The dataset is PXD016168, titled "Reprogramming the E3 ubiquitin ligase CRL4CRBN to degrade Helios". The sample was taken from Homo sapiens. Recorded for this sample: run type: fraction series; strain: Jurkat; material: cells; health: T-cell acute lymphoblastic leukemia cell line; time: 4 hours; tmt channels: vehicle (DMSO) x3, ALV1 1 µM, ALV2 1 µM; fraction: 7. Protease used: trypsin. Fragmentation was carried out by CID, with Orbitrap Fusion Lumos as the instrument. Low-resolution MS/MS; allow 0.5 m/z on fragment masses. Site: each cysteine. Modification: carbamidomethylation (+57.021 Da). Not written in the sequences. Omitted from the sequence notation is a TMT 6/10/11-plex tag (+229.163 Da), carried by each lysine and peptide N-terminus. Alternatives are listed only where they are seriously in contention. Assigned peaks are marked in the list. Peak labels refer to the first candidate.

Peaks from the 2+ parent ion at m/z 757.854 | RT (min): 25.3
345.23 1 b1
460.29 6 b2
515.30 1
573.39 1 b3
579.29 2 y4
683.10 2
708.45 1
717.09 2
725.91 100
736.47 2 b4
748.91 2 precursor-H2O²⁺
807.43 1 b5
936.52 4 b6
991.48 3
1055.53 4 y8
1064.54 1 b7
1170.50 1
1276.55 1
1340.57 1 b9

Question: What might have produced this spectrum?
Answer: DDLYAEQM(+15.99)ER (99%)